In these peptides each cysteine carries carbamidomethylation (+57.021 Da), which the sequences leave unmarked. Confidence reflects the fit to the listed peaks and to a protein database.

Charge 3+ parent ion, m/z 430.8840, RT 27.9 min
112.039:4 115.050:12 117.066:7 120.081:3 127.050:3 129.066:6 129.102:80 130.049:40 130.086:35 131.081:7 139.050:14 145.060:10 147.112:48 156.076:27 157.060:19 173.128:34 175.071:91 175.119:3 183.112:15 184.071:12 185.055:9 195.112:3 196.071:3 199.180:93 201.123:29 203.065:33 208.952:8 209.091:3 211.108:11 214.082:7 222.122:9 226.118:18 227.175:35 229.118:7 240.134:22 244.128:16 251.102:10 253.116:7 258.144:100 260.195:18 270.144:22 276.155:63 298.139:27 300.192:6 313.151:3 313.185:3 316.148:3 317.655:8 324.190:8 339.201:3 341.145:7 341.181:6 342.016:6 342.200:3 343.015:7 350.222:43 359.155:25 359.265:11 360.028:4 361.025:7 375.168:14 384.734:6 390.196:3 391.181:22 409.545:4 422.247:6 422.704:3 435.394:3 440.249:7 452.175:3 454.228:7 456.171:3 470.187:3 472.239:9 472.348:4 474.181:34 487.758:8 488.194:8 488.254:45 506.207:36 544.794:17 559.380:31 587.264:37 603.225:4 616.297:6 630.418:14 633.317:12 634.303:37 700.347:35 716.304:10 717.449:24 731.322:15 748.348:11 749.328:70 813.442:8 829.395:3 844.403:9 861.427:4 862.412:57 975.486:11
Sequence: DSLLLDKDN(deam)EK
Match confidence: firm, 99%
Molecular formula: C54H91N13O23 | Calculated monoisotopic mass: 1289.6351 Da | Bonds covered: 9 of 10 | Protein match: Interleukin-1 receptor type 2 (IL1R2, P27930) | Location: 172-182
Assigned peaks: 129.102 [y1-H2O] | 130.086 [y1-NH3] | 147.112 [y1] | 173.128 [internal SL-CO] | 175.071 [a2] | 183.112 [internal SL-H2O] | 185.055 [b2-H2O] | 199.180 [internal LL-CO] | 201.123 [internal SL] | 203.065 [b2] | 227.175 [internal LL] | 229.118 [internal LD] | 244.128 [internal DK] | 258.144 [y2-H2O] | 276.155 [y2] | 298.139 [b3-H2O] | 316.148 [b3] | 317.655 [y5++] | 342.200 [internal LLD] | 359.155 [internal DKD] | 375.168 [y6++] | 391.181 [y3] | 422.704 [y7-H2O++] | 472.239 [internal LDKD] | 474.181 [internal DKDN(deam)] | 488.194 [y4-H2O] | 488.254 [y8++] | 506.207 [y4] | 544.794 [y9++] | 616.297 [y5-H2O] | 634.303 [y5] | 731.322 [y6-H2O] | 749.328 [y6] | 844.403 [y7-H2O] | 862.412 [y7]

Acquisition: The sample is from Homo sapiens. Digested with trypsin. Acquired with HCD fragmentation.